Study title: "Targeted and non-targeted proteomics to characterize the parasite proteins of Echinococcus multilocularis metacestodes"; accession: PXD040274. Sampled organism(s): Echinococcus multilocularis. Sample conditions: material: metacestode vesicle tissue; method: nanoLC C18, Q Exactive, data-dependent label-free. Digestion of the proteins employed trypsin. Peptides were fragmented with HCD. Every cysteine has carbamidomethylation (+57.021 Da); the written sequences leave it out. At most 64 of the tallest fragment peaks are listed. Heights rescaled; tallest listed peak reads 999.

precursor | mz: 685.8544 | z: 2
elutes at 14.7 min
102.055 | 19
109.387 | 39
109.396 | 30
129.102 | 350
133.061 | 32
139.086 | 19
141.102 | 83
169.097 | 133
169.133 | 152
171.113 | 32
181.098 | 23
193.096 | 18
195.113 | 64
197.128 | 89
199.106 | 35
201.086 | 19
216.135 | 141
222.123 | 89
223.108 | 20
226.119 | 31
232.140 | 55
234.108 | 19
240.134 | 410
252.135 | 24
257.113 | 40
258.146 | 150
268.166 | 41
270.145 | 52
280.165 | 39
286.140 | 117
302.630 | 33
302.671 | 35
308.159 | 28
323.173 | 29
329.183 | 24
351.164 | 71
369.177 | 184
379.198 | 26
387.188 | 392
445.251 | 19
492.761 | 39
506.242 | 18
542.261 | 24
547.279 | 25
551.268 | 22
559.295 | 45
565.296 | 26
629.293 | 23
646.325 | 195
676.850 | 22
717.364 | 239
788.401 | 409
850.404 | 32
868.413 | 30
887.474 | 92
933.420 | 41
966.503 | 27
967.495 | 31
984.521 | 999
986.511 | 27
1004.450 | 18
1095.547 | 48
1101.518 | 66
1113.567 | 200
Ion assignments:
102.055 → a1
169.133 → int PV-28
171.113 → int VA
197.128 → int PV
232.140 → y2
240.134 → b2-18
258.146 → b2
268.166 → int PVA
329.183 → int VAAS
369.177 → b3-18
387.188 → b3
445.251 → y4
492.761 → y10^2+
559.295 → y5
565.296 → b5-18
646.325 → y6
676.850 → p-18^2+
717.364 → y7
788.401 → y8
887.474 → y9
966.503 → y10-18
967.495 → y10-17
984.521 → y10
1095.547 → y11-18
1113.567 → y11
Assignment: EKEPVAASNNVGR
How sure: 0.99
Other contenders: none in contention
Monoisotopic mass: 1369.6950 Da | Backbone bonds with an ion: 9 of 12 | Species: Echinococcus multilocularis | Observed mass: 1369.694 Da | Stretches of unproven order: E1-K2, N10-V11, G12-R13